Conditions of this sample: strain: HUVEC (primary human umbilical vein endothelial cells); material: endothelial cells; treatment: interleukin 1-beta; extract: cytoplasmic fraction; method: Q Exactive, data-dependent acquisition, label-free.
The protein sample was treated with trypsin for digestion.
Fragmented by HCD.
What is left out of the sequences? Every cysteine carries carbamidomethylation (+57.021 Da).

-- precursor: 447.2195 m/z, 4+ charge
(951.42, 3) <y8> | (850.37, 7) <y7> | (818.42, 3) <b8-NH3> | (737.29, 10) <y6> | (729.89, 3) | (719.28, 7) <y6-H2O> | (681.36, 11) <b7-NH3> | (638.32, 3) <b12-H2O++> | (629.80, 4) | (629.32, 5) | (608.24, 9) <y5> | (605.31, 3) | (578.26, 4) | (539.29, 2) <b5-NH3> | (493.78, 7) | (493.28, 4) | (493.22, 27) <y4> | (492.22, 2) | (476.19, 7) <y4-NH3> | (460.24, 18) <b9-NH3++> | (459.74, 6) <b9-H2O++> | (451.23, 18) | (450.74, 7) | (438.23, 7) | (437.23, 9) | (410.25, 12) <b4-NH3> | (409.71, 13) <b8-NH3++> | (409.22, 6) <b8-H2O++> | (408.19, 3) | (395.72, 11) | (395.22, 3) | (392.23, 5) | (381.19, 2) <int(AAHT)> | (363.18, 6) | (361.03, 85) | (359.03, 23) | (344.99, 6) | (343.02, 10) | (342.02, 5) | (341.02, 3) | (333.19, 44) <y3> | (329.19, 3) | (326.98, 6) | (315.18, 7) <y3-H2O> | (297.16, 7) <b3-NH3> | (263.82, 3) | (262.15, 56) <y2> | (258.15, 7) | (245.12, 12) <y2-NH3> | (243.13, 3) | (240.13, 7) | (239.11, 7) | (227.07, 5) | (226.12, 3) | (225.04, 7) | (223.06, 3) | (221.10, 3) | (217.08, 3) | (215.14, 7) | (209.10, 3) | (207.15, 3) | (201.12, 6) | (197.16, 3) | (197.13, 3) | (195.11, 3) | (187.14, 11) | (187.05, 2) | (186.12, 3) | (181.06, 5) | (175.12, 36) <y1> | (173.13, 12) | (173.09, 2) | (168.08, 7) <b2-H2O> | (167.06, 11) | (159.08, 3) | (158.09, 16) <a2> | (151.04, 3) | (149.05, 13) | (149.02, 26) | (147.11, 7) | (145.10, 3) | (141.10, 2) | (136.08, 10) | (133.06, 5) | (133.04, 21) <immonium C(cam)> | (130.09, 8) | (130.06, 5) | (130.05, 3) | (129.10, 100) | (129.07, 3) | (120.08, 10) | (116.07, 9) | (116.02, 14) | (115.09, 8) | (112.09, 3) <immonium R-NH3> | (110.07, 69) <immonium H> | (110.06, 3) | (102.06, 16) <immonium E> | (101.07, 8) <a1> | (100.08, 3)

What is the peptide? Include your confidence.
  QGKLEAAHTLEDCASR (secure, 99%)